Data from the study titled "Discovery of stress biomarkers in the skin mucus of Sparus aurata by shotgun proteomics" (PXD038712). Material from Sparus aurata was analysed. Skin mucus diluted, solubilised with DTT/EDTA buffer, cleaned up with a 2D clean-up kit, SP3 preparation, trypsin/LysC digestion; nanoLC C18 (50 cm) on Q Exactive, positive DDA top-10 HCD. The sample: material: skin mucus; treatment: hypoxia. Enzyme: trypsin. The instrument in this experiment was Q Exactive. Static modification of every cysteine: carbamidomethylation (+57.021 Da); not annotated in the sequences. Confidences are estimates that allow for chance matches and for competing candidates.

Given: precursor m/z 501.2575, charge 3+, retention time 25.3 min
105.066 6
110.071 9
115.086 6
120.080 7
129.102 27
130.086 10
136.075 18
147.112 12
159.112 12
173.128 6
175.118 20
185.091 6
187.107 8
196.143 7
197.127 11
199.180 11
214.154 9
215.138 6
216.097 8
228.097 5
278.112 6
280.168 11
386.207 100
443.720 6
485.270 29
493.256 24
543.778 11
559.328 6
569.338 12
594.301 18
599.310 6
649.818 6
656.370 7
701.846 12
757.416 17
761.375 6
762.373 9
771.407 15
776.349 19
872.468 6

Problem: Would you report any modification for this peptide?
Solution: No, none.

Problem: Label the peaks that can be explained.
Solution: y1 = 175.118 | y4 = 559.328 | y4²⁺ = 280.168 | y6 = 771.407 | y6²⁺ = 386.207 | y7²⁺ = 443.720 | y8²⁺ = 493.256 | y9²⁺ = 543.778 | y10²⁺ = 594.301 | y12²⁺ = 701.846 | b2 = 187.107 | y11-NH3²⁺ = 649.818 | a2 = 159.112 | internal SQ = 216.097

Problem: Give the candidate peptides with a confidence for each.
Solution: VSQTTVDPDEVRR [almost certain, 99%]

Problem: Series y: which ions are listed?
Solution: y1, y4, y6, y7, y8, y9, y10 and y12.

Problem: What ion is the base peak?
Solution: m/z 386.207 represents y6²⁺, namely the last 6 residues (PDEVRR), charge 2+.